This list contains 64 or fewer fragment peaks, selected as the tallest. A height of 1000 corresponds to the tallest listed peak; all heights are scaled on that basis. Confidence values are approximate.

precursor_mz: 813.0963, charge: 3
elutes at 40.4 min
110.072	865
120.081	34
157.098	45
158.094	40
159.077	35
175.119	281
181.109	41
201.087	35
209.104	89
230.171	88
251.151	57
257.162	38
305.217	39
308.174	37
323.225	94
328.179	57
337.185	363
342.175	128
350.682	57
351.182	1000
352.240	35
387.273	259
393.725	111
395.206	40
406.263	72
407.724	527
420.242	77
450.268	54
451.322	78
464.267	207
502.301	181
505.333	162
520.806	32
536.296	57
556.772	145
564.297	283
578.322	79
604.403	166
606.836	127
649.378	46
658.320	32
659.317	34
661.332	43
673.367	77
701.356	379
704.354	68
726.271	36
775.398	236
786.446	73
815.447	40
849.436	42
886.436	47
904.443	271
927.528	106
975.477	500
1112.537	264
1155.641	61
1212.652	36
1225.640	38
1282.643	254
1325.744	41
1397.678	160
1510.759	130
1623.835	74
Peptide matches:
- [TMTpro]-DGSHLIIDGLHAEASDDLVR	0.99
Error: +4.1 ppm
Cleavages seen: 16 of 19
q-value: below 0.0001
Source protein: Mitochondrial intermediate peptidase (Mipep, A6H611)
Species: Mus musculus
Measured neutral mass: 2436.267 Da
Order taken from the database: G2-S3, S15-D16, L18-V19
Labelled peaks:
immonium H	110.072
y1-NH3	158.094
int AS	159.077
y1	175.119
int HA-CO	181.109
int AE	201.087
int HA	209.104
int HL	251.151
y2-NH3	257.162
tag ion	305.217
int GLH	308.174
b4-H2O^2	342.175
b4^2	351.182
y3	387.273
int GSHL	395.206
b5^2	407.724
b1	420.242
b6^2	464.267
y4	502.301
b7^2	520.806
a3	536.296
y10^2	556.772
b3	564.297
b8^2	578.322
b9^2	606.836
b4	701.356
y6	704.354
y7	775.398
y8-H2O	886.436
y8	904.443
b6	927.528
y9	975.477
y10	1112.537
b8	1155.641
b9	1212.652
y12	1282.643
b10	1325.744
y13	1397.678
y14	1510.759
y15	1623.835

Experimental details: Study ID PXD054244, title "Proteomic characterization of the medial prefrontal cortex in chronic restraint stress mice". Biological source: Mus musculus. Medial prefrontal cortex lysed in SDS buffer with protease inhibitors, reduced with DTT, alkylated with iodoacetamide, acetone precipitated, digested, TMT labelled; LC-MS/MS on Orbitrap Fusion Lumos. Recorded for this sample: material: medial prefrontal cortex. For digestion, trypsin was used. Acquisition was done on Orbitrap Fusion Lumos.